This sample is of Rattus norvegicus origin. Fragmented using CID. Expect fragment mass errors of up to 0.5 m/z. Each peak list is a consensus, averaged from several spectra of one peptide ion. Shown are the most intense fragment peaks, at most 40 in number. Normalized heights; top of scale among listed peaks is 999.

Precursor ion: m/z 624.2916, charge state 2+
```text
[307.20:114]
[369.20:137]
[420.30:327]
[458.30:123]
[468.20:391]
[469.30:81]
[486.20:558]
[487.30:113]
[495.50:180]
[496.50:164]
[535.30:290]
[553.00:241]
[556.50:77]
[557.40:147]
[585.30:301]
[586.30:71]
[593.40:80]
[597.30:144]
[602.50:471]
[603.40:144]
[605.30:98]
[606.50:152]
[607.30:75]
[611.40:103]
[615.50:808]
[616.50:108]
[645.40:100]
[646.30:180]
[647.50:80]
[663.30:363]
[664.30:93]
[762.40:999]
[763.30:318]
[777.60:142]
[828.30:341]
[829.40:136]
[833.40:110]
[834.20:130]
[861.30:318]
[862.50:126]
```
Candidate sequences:
  C[Pyro-carbamidomethyl]DKVVQDLC[Carbamidomethyl]K, probability 99%
Modifications: cyclised carbamidomethylation on C1 and carbamidomethylation on C9
Theoretical neutral mass: 1246.5686 Da
Matched intensity: 73%
Cleavages seen: 8 of 9
Protein's organism: Rattus norvegicus
Order taken from the database: C9-K10
Assigned peaks: 307.20: y2; 369.20: b3-H2O; 420.30: y3; 458.30: a4; 468.20: b4-H2O; 469.30: b4-H2O+i; 486.20: b4; 487.30: b4+i; 495.50: y8^2; 535.30: y4; 553.00: y9^2; 585.30: b5; 586.30: b5+i; 615.50: parent-H2O^2; 646.30: y5-NH3; 663.30: y5; 664.30: y5+i; 762.40: y6; 763.30: y6+i; 828.30: b7; 829.40: b7+i; 861.30: y7